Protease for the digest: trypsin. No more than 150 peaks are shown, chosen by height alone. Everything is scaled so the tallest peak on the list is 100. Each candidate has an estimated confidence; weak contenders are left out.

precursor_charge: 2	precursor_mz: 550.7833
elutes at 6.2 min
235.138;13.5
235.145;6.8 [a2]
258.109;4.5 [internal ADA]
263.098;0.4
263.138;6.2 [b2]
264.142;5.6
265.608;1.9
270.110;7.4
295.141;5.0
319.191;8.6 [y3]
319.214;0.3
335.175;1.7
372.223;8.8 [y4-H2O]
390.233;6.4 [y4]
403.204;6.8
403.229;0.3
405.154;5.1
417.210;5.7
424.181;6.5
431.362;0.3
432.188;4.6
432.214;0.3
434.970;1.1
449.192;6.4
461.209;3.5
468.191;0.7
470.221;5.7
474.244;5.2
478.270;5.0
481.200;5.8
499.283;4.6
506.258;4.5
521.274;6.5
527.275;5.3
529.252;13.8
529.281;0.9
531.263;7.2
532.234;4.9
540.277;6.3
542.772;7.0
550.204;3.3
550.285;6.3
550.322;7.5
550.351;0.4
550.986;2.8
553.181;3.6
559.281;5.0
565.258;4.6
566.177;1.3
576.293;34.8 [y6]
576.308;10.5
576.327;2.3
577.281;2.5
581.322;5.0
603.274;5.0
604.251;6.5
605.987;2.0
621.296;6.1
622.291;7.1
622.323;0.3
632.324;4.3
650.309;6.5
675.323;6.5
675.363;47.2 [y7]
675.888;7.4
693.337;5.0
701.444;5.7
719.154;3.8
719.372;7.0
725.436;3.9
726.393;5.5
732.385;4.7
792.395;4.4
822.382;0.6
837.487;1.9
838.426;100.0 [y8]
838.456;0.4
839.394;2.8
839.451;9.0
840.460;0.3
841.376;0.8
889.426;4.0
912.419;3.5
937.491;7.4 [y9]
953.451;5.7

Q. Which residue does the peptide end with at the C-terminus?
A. It is lysine (K).

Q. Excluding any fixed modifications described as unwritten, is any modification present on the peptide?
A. No modification to report.

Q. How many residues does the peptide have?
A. 10 amino acid residues.

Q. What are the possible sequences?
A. YVYVADATAK
How sure: 0.99

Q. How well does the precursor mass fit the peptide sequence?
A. Error -2.7 ppm vs. calculated m/z 550.7848.